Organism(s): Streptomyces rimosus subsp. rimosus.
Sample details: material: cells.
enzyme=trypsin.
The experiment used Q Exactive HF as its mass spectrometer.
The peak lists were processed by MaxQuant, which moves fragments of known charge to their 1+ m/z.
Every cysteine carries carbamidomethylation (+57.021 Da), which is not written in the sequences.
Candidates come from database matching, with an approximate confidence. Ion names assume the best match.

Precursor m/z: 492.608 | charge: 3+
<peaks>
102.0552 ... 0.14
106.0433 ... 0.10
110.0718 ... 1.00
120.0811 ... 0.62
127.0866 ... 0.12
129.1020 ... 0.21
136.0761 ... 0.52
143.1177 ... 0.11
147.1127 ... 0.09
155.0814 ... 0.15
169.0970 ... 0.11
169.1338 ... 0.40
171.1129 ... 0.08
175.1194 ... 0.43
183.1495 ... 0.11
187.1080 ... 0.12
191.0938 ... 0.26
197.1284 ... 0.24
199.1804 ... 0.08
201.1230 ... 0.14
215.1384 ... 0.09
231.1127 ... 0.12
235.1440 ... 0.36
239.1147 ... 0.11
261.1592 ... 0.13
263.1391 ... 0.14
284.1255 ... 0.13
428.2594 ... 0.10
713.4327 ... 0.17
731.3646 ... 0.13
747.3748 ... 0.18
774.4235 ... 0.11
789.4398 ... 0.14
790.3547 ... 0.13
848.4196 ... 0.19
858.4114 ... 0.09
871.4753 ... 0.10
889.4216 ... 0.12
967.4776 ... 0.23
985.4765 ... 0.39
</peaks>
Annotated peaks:
120.0811 → imm(F)
129.1020 → y1-H2O
147.1127 → y1
201.1230 → y4-NH3++
261.1592 → b2
774.4235 → y8
871.4753 → y9
ID: LFGSVTPADVASAIK [good]
PTMs: none
Calculated mass: 1474.8031 Da
Backbone bonds with an ion: 4 of 14
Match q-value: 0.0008
Species: Streptomyces rimosus
Residues whose order the peaks leave open: L1-F2, G3-T6, A8-I14